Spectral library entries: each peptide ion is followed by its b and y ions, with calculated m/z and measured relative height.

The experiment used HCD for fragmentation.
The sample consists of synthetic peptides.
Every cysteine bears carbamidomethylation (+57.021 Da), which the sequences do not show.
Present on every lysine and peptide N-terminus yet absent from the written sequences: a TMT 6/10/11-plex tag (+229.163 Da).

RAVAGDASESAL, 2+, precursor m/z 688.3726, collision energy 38
m/z=132.1019 intensity=18 id=y1; m/z=203.1390 intensity=18 id=y2; m/z=290.1711 intensity=3 id=y3; m/z=386.2713 intensity=5 id=b1; m/z=400.2348 intensity=100 id=b6(2+)
m/z=435.7534 intensity=15 id=b7(2+); m/z=457.3084 intensity=1 id=b2; m/z=479.2694 intensity=32 id=b8(2+); m/z=543.7907 intensity=76 id=b9(2+); m/z=556.3768 intensity=3 id=b3
m/z=587.3067 intensity=59 id=b10(2+); m/z=622.8253 intensity=12 id=b11(2+); m/z=627.4139 intensity=2 id=b4; m/z=684.4354 intensity=1 id=b5; m/z=799.4623 intensity=15 id=b6
m/z=870.4995 intensity=4 id=b7; m/z=957.5315 intensity=5 id=b8; m/z=1086.5741 intensity=8 id=b9; m/z=1173.6061 intensity=3 id=b10; m/z=1244.6432 intensity=1 id=b11

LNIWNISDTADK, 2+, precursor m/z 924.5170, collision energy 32
m/z=343.2543 intensity=35 id=b1; m/z=376.2757 intensity=100 id=y1; m/z=457.2972 intensity=53 id=b2; m/z=491.3027 intensity=14 id=y2; m/z=562.3398 intensity=12 id=y3
m/z=570.3813 intensity=56 id=b3; m/z=663.3875 intensity=55 id=y4; m/z=756.4606 intensity=30 id=b4; m/z=778.4144 intensity=12 id=y5; m/z=865.4465 intensity=49 id=y6
m/z=870.5035 intensity=41 id=b5; m/z=978.5305 intensity=21 id=y7; m/z=983.5876 intensity=31 id=b6; m/z=1070.6196 intensity=8 id=b7; m/z=1092.5735 intensity=33 id=y8
m/z=1185.6465 intensity=32 id=b8; m/z=1278.6527 intensity=42 id=y9; m/z=1286.6942 intensity=5 id=b9; m/z=1357.7313 intensity=4 id=b10; m/z=1391.7368 intensity=10 id=y10
m/z=1472.7583 intensity=30 id=b11; m/z=1505.7798 intensity=17 id=y11

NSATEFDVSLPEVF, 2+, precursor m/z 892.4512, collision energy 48
m/z=166.0863 intensity=21 id=y1; m/z=265.1547 intensity=11 id=y2; m/z=344.2131 intensity=39 id=b1; m/z=431.2452 intensity=55 id=b2; m/z=491.2500 intensity=4 id=y4
m/z=502.2823 intensity=55 id=b3; m/z=603.3300 intensity=50 id=b4; m/z=604.3341 intensity=8 id=y5; m/z=732.3726 intensity=87 id=b5; m/z=879.4410 intensity=18 id=b6
m/z=994.4679 intensity=100 id=b7; m/z=1093.5364 intensity=8 id=b8; m/z=1180.5684 intensity=5 id=b9

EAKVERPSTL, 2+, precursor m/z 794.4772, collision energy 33
m/z=359.2128 intensity=22 id=b1; m/z=417.2344 intensity=12 id=y4; m/z=430.2499 intensity=10 id=b2; m/z=508.3130 intensity=6 id=b5(2+); m/z=573.3355 intensity=38 id=y5
m/z=579.8558 intensity=7 id=y8(2+); m/z=586.3636 intensity=100 id=b6(2+); m/z=615.3744 intensity=59 id=y9(2+); m/z=678.4060 intensity=12 id=b8(2+); m/z=702.3781 intensity=7 id=y6
m/z=728.9298 intensity=26 id=b9(2+); m/z=787.5078 intensity=13 id=b3; m/z=801.4465 intensity=13 id=y7; m/z=886.5762 intensity=5 id=b4; m/z=1015.6188 intensity=23 id=b5
m/z=1158.7043 intensity=6 id=y8; m/z=1229.7415 intensity=14 id=y9

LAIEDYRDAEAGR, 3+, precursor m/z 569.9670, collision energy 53
m/z=175.1190 intensity=73 id=y1; m/z=232.1404 intensity=15 id=y2; m/z=303.1775 intensity=54 id=y3; m/z=343.2543 intensity=96 id=b1; m/z=387.6963 intensity=4 id=y7(2+)
m/z=414.2914 intensity=100 id=b2; m/z=432.2201 intensity=11 id=y4; m/z=469.2279 intensity=10 id=y8(2+); m/z=503.2572 intensity=43 id=y5; m/z=527.3754 intensity=20 id=b3
m/z=603.3218 intensity=1 id=b8(2+); m/z=618.2842 intensity=22 id=y6; m/z=656.4180 intensity=9 id=b4; m/z=771.4450 intensity=12 id=b5

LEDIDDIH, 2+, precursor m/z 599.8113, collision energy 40
m/z=156.0768 intensity=100 id=y1; m/z=269.1608 intensity=12 id=y2; m/z=343.2543 intensity=13 id=b1; m/z=384.1878 intensity=1 id=y3; m/z=472.2969 intensity=10 id=b2
m/z=499.2147 intensity=1 id=y4; m/z=587.3238 intensity=42 id=b3; m/z=700.4079 intensity=7 id=b4; m/z=815.4348 intensity=15 id=b5; m/z=930.4617 intensity=50 id=b6
m/z=1043.5458 intensity=2 id=b7

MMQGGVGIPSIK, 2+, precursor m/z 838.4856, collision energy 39
m/z=361.2107 intensity=44 id=b1; m/z=376.2757 intensity=44 id=y1; m/z=489.3598 intensity=14 id=y2; m/z=492.2512 intensity=26 id=b2; m/z=576.3918 intensity=5 id=y3
m/z=620.3098 intensity=18 id=b3; m/z=673.4446 intensity=100 id=y4; m/z=677.3312 intensity=9 id=b4; m/z=734.3527 intensity=20 id=b5; m/z=786.5287 intensity=3 id=y5
m/z=833.4211 intensity=18 id=b6; m/z=843.5501 intensity=12 id=y6; m/z=890.4426 intensity=46 id=b7; m/z=942.6185 intensity=2 id=y7; m/z=999.6400 intensity=2 id=y8
m/z=1003.5266 intensity=24 id=b8; m/z=1056.6615 intensity=5 id=y9; m/z=1184.7201 intensity=2 id=y10; m/z=1187.6115 intensity=2 id=b10; m/z=1300.6954 intensity=1 id=b11
m/z=1315.7605 intensity=2 id=y11

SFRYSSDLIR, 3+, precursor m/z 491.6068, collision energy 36
m/z=175.1190 intensity=44 id=y1; m/z=288.2030 intensity=4 id=y2; m/z=310.6895 intensity=12 id=b3(2+); m/z=317.2022 intensity=7 id=b1; m/z=392.2212 intensity=1 id=b4(2+)
m/z=401.2871 intensity=30 id=y3; m/z=427.2243 intensity=2 id=y7(2+); m/z=435.7372 intensity=1 id=b5(2+); m/z=464.2707 intensity=9 id=b2; m/z=479.2532 intensity=2 id=b6(2+)
m/z=516.3140 intensity=8 id=y4; m/z=536.7667 intensity=100 id=b7(2+); m/z=578.8091 intensity=3 id=y9(2+); m/z=593.3087 intensity=23 id=b8(2+); m/z=603.3461 intensity=30 id=y5
m/z=649.8508 intensity=8 id=b9(2+); m/z=690.3781 intensity=15 id=y6; m/z=853.4414 intensity=12 id=y7; m/z=1072.5261 intensity=4 id=b7; m/z=1185.6101 intensity=2 id=b8